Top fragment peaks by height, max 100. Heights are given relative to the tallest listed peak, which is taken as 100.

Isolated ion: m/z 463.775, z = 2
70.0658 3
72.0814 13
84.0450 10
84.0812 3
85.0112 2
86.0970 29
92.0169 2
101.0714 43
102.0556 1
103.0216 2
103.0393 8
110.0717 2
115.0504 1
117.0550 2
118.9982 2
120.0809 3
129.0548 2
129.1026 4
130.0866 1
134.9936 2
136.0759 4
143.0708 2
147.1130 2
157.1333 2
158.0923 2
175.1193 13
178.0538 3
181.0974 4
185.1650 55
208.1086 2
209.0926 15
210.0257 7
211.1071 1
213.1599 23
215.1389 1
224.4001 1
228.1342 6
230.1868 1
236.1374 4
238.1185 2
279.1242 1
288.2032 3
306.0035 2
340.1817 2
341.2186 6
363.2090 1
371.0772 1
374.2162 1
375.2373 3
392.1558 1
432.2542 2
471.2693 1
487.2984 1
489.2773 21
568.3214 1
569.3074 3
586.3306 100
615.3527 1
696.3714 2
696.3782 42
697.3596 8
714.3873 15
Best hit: (carb)-ALIPTNVR
Probability: 90%
Lower-ranked matches: none found
Formula: C40H71N13O12; Theoretical neutral mass: 925.5345 Da; Bonds covered: 5 of 7; Protein's organism: Saccharomyces cerevisiae; Order taken from the database: T5-V7
Explained peaks: [(175.1193, "y1"), (489.2773, "y4"), (586.3306, "y5"), (115.0504, "b1"), (228.1342, "b2"), (341.2186, "b3"), (158.0923, "y1-NH3"), (471.2693, "y4-H2O"), (236.1374, "y4-H2O^2"), (568.3214, "y5-H2O"), (569.3074, "y5-NH3"), (70.0658, "immonium P"), (72.0814, "immonium V"), (86.0970, "immonium L/I")]

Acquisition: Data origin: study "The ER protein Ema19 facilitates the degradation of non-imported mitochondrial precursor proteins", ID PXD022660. The study's record names Chlamydomonas reinhardtii and Saccharomyces cerevisiae. Yeast grown in full glucose medium, glass-bead lysis, GFP-Trap pull-down, on-bead trypsin digest, C18 stage tips; 30 cm C18 column, 90 min gradient, Q Exactive HF, data-dependent top15 HCD. Sample conditions: material: cell lysate; medium: full medium with 2% glucose; extract: GFP-Trap co-immunoprecipitation, on-bead tryptic digest. Protein cleavage by trypsin. Note that the instrument was Q Exactive HF. Processing: isotope clusters collapsed and converted to charge 1; other peaks left as measured.